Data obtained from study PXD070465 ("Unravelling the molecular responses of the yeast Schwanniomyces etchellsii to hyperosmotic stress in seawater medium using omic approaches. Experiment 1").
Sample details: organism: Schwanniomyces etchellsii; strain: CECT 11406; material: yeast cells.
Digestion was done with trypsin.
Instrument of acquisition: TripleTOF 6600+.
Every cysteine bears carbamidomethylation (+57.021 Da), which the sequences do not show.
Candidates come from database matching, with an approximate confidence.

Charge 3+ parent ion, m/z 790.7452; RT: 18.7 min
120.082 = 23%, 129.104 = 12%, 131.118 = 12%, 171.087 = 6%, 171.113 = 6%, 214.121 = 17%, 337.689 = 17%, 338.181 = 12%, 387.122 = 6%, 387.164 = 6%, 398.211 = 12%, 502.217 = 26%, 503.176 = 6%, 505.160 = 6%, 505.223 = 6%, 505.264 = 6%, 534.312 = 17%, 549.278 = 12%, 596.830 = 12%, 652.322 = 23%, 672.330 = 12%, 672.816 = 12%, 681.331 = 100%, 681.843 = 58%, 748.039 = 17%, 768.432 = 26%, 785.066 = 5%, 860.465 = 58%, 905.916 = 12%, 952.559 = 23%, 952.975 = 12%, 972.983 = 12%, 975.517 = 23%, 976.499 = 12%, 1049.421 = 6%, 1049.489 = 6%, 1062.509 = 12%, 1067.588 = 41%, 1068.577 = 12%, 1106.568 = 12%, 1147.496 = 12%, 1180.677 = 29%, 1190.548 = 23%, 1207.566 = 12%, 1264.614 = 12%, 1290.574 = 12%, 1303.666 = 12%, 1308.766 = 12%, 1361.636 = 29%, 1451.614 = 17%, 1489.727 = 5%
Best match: GRVIEVNLADLQGSEDHAYRK
ID confidence: good
Modified residues: none | Elemental formula: C101H164N32O34 | Error: +2.1 ppm | Share of listed intensity explained: 27% | Bond coverage: 9 of 20 | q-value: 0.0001 | Precursor neutral mass: 2369.214 Da | Residues whose order the peaks leave open: G1-I4, E5-N7, G13-D16, H17-A18, Y19-K21
Peak assignments: 337.689 y5(2+) | 1062.509 y9 | 1190.548 y10 | 652.322 y11(2+) | 1489.727 y13 | 972.983 y17(2+) | 768.432 b7 | 952.559 b9 | 1067.588 b10 | 1180.677 b11 | 952.975 b18(2+) | 129.104 y1-18 | 785.066 parent-17(3+)